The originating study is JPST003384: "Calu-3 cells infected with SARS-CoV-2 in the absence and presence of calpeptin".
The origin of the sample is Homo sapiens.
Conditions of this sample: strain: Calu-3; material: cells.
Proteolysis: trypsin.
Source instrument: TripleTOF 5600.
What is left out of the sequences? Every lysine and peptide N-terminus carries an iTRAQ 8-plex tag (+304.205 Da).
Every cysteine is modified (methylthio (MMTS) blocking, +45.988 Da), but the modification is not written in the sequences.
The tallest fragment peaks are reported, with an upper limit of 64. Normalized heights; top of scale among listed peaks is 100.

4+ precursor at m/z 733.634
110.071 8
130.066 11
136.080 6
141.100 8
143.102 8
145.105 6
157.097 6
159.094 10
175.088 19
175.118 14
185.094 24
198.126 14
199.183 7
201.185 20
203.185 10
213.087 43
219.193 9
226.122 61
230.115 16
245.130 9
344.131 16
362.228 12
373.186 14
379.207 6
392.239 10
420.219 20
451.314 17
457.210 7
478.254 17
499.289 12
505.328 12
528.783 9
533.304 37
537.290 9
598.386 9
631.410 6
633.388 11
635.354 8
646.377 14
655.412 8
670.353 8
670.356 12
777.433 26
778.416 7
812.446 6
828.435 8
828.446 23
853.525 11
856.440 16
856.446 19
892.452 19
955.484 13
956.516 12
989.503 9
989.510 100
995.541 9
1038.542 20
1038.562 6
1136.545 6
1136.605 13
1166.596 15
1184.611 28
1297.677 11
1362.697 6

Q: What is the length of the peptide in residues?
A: A total of 24 residues.

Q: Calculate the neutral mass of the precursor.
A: The expression (m/z − 1.00728) × 4 evaluates to 2930.507 Da.

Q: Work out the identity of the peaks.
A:
- imm(H), 110.071
- imm(W), 159.094
- y1, 175.118
- internal PD, 213.087
- internal TQ, 230.115
- internal FP, 245.130
- b1, 362.228
- internal PQF, 373.186
- y4, 420.219
- internal PDMI, 457.210
- b6(2+), 478.254
- b2, 499.289
- b7(2+), 528.783
- y5, 533.304
- y6, 646.377
- b4, 670.356
- y7, 777.433
- a5, 828.435
- b5, 856.440
- y8, 892.452
- y9, 989.510
- y19(2+), 1038.542
- b8-H2O, 1166.596
- b8, 1184.611
- b9, 1297.677

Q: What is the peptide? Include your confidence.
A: GHNGWVTQIATTPQFPDMILSASR
Match confidence: 0.99

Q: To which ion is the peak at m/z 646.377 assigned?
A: Ion: y6. m/z: 646.377. Corresponds to the last 6 residues (ILSASR), charge 1+.

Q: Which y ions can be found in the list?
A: y1, y4, y5, y6, y7, y8, y9 and y19.

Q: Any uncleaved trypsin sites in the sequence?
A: No site was missed.